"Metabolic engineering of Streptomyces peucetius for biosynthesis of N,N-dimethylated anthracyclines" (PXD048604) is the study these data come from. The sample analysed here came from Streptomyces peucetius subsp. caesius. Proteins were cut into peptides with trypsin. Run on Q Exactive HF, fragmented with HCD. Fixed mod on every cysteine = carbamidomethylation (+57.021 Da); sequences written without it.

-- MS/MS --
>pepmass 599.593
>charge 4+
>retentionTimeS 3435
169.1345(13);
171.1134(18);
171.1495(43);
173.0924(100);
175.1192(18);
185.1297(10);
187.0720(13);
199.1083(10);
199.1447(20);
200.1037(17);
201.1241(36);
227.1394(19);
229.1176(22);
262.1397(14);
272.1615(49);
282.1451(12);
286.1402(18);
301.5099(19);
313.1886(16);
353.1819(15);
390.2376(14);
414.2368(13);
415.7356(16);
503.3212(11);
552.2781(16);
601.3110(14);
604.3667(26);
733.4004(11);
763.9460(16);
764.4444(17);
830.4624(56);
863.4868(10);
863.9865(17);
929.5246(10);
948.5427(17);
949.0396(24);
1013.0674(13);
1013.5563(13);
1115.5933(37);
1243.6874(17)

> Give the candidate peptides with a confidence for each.
TAVVEGLAQAIVKGEVPETLKDK
Chance of being right: 99%

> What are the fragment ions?
y2 at 262.1397, y3 at 390.2376, y4 at 503.3212, y5 at 604.3667, y6 at 733.4004, y7 at 830.4624, y7^2+ at 415.7356, y8 at 929.5246, y10 at 1115.5933, y11 at 1243.6874, y14^2+ at 763.9460, y16^2+ at 863.4868, y18^2+ at 948.5427, y19^2+ at 1013.0674, b2 at 173.0924, b3 at 272.1615, internal AV at 171.1134, internal VV-CO at 171.1495, internal LA at 185.1297, internal EG at 187.0720, internal VV at 199.1447, internal AQ at 200.1037, internal VE-CO at 201.1241, internal VE at 229.1176, internal VEG at 286.1402, internal LAQ at 313.1886, internal VKGE at 414.2368, y14^2+ iso1 at 764.4444, y16^2+ iso1 at 863.9865, y18^2+ iso1 at 949.0396

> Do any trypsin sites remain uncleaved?
Number missed: 2, directly after K13 and K21.

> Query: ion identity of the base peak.
At m/z 173.0924 the ion is b2, which denotes the first 2 residues (TA), charge 1+.